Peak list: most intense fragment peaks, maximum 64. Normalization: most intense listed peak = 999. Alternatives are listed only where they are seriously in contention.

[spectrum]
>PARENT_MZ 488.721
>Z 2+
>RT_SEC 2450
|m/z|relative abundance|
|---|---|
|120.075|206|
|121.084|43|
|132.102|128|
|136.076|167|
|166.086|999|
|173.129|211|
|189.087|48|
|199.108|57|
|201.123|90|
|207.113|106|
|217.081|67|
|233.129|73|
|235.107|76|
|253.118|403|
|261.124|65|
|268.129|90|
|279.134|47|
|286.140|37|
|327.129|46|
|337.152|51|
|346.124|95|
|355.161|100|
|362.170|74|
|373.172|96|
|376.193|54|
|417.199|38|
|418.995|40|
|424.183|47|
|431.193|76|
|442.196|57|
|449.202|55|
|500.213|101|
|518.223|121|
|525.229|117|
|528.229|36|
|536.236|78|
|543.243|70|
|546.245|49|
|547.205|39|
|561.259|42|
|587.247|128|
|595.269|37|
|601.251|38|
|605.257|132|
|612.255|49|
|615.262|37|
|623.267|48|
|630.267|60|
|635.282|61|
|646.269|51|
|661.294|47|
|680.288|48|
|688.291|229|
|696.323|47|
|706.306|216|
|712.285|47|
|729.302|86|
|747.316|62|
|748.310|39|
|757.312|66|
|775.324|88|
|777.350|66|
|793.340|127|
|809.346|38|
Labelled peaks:
166.086: y1
253.118: y2
528.229: y5
615.262: y6
261.124: b2
362.170: b3
449.202: b4
536.236: b5
623.267: b6
235.107: y2-H2O
431.193: b4-H2O
518.223: b5-H2O
605.257: b6-H2O
706.306: b7-H2O
793.340: b8-H2O
233.129: a2
595.269: a6
189.087: int. TS
199.108: int. PT
268.129: int. PTS-H2O
286.140: int. PTS
373.172: int. PTSS
136.076: imm. Y
Proposed sequence: YPTSSSTSF - 98%
Molecular formula: C43H61N9O17
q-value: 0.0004
Protein match: Emerin (EMD, P50402)
Protein positions: 182-190
Organism: Homo sapiens
Precursor neutral mass: 975.427 Da
Order not fixed by the main ion series: Y1-P2

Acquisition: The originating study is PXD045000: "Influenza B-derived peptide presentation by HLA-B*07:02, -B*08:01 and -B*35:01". The sample material stems from Homo sapiens. Conditions of this sample: strain: C1R.B*35:01; material: B-lymphoblastoid cells; genotype: transfected with HLA-B*35:01; treatment: uninfected; extract: HLA class I peptides immunopurified with W6/32 antibody; fraction: pool 2. The samples were not digested with a protease. Spectrometer: Q Exactive.